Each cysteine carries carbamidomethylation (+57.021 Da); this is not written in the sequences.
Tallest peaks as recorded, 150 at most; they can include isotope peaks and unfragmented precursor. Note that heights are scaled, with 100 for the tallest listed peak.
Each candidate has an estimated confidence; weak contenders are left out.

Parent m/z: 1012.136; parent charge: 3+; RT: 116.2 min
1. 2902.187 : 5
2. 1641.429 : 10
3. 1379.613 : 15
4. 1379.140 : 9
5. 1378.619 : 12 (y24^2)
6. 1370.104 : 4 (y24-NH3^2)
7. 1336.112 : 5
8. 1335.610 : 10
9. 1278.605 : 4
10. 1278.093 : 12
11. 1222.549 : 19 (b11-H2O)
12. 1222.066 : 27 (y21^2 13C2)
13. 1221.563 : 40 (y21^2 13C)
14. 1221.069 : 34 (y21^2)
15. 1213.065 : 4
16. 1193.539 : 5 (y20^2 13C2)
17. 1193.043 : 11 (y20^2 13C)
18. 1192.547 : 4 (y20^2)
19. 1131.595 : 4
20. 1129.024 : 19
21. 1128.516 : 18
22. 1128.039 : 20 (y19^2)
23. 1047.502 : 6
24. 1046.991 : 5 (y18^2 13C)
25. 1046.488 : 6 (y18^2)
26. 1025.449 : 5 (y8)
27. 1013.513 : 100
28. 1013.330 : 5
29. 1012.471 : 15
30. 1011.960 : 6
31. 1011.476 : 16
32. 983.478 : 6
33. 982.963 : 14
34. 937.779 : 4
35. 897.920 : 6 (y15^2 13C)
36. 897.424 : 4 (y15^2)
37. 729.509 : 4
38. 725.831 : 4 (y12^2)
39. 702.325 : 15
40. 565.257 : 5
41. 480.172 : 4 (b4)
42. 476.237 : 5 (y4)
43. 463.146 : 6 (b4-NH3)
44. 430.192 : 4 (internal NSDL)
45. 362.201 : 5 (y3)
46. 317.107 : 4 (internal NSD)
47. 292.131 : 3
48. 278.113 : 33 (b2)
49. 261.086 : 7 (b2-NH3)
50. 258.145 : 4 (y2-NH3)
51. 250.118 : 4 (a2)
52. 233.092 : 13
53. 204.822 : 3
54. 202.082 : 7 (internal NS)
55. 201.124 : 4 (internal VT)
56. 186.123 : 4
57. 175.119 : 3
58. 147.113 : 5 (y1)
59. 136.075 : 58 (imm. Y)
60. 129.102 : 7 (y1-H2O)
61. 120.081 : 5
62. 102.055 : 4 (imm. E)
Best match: YNSDLGEYQAVTELGRPDAEYWNSQK at M+1 0.90
PTMs: none
Chemical formula: C133H193N35O47
Calculated monoisotopic mass: 3032.3788 Da
Intensity explained: 52%
Bond coverage: 12 of 25
Protein: HLA class II histocompatibility antigen, DR beta 4 chain (HLA-DRB4, P13762)
Position in protein: 69-94
Organism: Homo sapiens
Precursor neutral mass: 3033.386 Da (M+1 peak)
Order taken from the database: Y1-N2, S3-D4, Q9-V11, T12-L14, G15-D18, A19-W22, S24-Q25

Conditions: Organism(s): Homo sapiens. Recorded for this sample: strain: primary erythroid progenitor (CFU-E) cells; material: whole cell lysate; clinical group: healthy donor; treatment: unstimulated, growth factor deprived; method: label-free LC-MS/MS, Q Exactive. The digest was prepared with trypsin. Fragmented using HCD.